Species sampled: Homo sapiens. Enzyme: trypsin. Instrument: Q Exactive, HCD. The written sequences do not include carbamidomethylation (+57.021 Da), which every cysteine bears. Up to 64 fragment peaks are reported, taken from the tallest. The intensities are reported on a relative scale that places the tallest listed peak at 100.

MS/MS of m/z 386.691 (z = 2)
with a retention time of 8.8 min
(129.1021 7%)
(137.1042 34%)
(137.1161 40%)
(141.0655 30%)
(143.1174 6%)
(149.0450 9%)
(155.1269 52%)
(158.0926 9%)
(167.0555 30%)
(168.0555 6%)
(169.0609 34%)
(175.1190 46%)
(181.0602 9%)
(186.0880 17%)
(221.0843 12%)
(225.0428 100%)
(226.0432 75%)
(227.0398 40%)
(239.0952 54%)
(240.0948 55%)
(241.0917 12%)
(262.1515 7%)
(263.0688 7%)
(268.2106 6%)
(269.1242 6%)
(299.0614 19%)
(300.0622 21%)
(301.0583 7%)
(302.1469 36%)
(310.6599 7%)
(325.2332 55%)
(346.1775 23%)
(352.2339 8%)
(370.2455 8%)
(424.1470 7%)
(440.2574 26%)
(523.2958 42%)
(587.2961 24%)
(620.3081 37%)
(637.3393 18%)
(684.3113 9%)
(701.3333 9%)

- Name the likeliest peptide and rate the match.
  #1 ANM[Oxidation]DGLK[Label:13C(6)15N(2)]: 0.99

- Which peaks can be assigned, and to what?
  155.1269  y1
268.2106  y2
325.2332  y3
440.2574  y4
587.2961  y5
701.3333  y6
186.0880  b2
137.1161  y1-H2O
523.2958  y5-CH4SO
637.3393  y6-CH4SO
684.3113  y6-NH3
169.0609  b2-NH3
269.1242  b3-CH4SO
158.0926  a2

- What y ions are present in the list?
  y1, y2, y3, y4, y5 and y6.